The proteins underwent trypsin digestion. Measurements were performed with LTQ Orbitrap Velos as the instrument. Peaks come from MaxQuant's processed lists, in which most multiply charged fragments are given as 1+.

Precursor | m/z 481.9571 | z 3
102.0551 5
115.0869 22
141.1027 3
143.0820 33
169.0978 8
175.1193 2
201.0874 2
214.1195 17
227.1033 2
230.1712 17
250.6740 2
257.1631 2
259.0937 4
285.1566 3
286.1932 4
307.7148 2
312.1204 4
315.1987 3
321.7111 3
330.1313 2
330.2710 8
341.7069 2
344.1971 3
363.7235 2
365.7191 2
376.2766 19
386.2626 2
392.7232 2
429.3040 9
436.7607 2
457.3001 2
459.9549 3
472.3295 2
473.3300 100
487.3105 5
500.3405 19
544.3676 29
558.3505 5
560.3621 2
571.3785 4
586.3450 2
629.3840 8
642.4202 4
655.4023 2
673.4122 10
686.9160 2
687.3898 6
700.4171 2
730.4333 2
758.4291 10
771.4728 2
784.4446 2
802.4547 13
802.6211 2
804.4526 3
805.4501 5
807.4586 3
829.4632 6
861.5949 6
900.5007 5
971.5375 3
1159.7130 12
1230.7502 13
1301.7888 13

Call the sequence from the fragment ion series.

At charge 3+, a precursor m/z of 481.9571 gives a neutral mass of 1442.849 Da.

The y ladder begins at 19.018 (water plus a proton) and is read from the C-terminus:
y1 376.2766: +357.2588 = K(+229.16)
y2 473.3300: +97.0534 = P
y3 544.3676: +71.0376 = A
y4 673.4122: +129.0446 = E
y5 802.4547: +129.0425 = E
y6 1159.7130: +357.2583 = K(+229.16)
y7 1230.7502: +71.0372 = A
y8 1301.7888: +71.0386 = A
Delta (MH+ - last y): 142.07 = perhaps A + A

b ions, from the N-terminus, starting at a proton (1.007):
b2 143.0820: +142.0747 = perhaps A + A
b3 214.1195: +71.0375 = A
b4 285.1566: +71.0371 = A
b5 642.4202: +357.2636 = K(+229.16)
b7 900.5007: +258.0805 = perhaps E + E
b8 971.5375: +71.0368 = A
The gap from the last b ion to the whole peptide (MH+, less water) is 454.31, which corresponds to possibly K(+229.16) + P (order not shown)

The steps fix (142.0747 Da)AAK[+229.1629]EEAPK[+229.1629], where a mass stands for residues that they leave open.

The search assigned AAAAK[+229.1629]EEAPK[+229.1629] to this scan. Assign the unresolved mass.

AA accounts for the 142.0747 gap (calc. 142.074).
The whole peptide comes to 1442.850 Da, against 1442.849 measured.

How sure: confident, 99%
Ion assignments:
473.33	y(2)+
143.08	b(2)+
544.37	y(3)+
115.09	a(2)+
500.34	internal-AAK[+229.1629]
376.28	y(1)+
230.17	intact tag
214.12	b(3)+
802.45	y(5)+
1230.75	y(7)+
1301.79	y(8)+
1159.71	y(6)+
673.41	y(4)+
429.30	internal-AK[+229.1629]
629.38	internal-AAK[+229.1629]E
169.10	internal-AP
687.39	internal-AK[+229.1629]EE
102.06	E immonium
900.50	b(7)+
487.31	internal-K[+229.1629]E
558.35	internal-AK[+229.1629]E
571.38	internal-AAAK[+229.1629]
642.42	b(5)+
259.09	internal-EE
312.12	internal-EEA-H2O
321.71	b(5)++
285.16	b(4)+
141.10	internal-AP-CO
971.54	b(8)+
330.13	internal-EEA
392.72	y(5)-H2O++
784.44	y(5)-H2O+
655.40	y(4)-H2O+
257.16	a(4)+
201.09	internal-EA
686.92	y(9)++